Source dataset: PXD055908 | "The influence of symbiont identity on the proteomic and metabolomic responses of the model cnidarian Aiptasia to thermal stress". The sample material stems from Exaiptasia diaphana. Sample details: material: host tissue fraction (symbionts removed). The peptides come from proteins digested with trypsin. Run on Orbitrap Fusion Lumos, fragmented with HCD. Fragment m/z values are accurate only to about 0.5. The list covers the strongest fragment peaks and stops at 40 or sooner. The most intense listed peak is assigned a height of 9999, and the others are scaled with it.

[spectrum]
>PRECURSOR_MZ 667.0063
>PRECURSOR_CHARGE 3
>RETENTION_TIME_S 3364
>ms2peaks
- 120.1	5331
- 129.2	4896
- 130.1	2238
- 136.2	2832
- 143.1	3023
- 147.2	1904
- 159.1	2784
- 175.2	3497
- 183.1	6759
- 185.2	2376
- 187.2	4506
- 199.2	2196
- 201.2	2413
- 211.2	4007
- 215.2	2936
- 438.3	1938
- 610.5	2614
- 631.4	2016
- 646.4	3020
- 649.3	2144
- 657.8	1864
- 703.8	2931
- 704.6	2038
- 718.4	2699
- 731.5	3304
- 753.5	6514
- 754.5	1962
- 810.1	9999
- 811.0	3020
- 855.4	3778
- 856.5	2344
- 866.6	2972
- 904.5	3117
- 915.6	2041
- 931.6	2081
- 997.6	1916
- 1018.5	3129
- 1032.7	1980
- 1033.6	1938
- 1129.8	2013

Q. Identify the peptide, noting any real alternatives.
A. GIPIIVDC[Carbamidomethyl]LYHSNENVR
Certainty: high
Alternative assignments: none

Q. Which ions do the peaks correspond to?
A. 136.2 (immonium Y), 143.1 (a(2)), 175.2 (y(1)), 610.5 (y(15) 3+), 631.4 (y(5)), 646.4 (y(10) 2+), 703.8 (y(11) 2+), 718.4 (y(6)), 753.5 (y(12) 2+), 810.1 (y(13) 2+), 855.4 (y(7)), 856.5 (y(7) 13C), 866.6 (y(14) 2+), 1018.5 (y(8))

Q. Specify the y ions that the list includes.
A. y1, y5, y6, y7, y8, y10, y11, y12, y13, y14 and y15.